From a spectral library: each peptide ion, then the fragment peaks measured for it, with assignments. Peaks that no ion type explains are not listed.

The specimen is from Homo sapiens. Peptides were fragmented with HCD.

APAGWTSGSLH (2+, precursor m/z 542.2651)
110.072 36 Imm-H
141.102 79 a2
156.077 100 y1
159.092 4 Imm-W
169.097 74 b2
173.129 29 internal SL-CO
201.123 3 internal SL
222.124 11 b3-H2O
226.119 38 internal PAG
240.135 34 b3
251.150 4 y2-H2O
269.162 21 y2
297.156 20 b4
315.146 3 internal AGW
356.196 3 y3
412.199 11 internal PAGW
413.212 15 y4
455.242 27 a5
483.235 22 b5
497.745 3 y10-H2O++
500.247 37 y5
506.747 32 y10++
566.273 3 b6-H2O
583.284 9 y6-H2O
601.295 73 y6
653.304 4 b7-H2O
787.369 23 y7
826.391 4 y8-H2O
827.388 4 y8-H2O 13C
844.396 68 y8
897.419 3 y9-H2O
910.435 5 b10-H2O
915.433 71 y9
Reliability: 99%

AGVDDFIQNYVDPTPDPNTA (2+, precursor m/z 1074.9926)
173.092 10 y2-H2O
184.109 9 internal PN-CO
199.108 9 internal PT
212.103 58 internal PN
213.088 15 internal DP
216.097 10 internal NT
243.109 6 internal QN
263.103 8 internal DF
287.135 10 y3-H2O
295.140 11 internal PNT-H2O
313.151 26 internal PNT
314.133 12 internal DPT
343.161 7 b4
377.184 6 internal NYV
378.129 12 internal DDF
384.188 48 y4-H2O
385.171 36 y4-NH3
402.199 100 y4
406.173 10 internal QNY
411.187 15 internal DPTP
424.184 14 internal PDPN
428.179 6 internal DPNT
440.178 10 b5-H2O
458.188 12 b5
491.215 10 internal DDFI
517.224 8 y5
525.230 16 internal PDPNT
577.261 8 a6
587.241 11 b6-H2O
596.269 18 y6-H2O
597.257 13 y6-NH3
605.253 18 b6
614.278 92 y6
697.320 6 y7-H2O
700.324 6 b7-H2O
715.327 14 y7
718.345 17 b7
794.371 10 y8-H2O
812.382 33 y8
828.390 7 b8-H2O
846.411 12 b8
910.388 6 y9-NH3
927.411 31 y9
943.419 8 b9-NH3
1106.488 8 b10-NH3
1123.517 12 b10
Reliability: 99%

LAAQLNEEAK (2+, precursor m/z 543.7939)
101.071 24 Imm-Q
102.056 33 Imm-E
115.087 8 internal AA-CO
129.103 37 y1-H2O
130.086 7 y1-NH3
143.081 8 internal AA
147.113 22 y1
157.134 94 a2
185.129 100 b2
200.103 26 internal AQ
200.139 27 y2-H2O
218.150 16 y2
228.135 8 internal LN
244.093 10 internal NE
271.141 8 internal AAQ
329.182 8 y3-H2O
407.210 7 y7-H2O++
476.236 18 y4
590.274 48 y5
703.362 82 y6
813.407 7 y7-H2O
814.393 26 y7-NH3
831.420 28 y7
885.425 7 y8-NH3
902.458 90 y8
973.493 41 y9
Reliability: 99%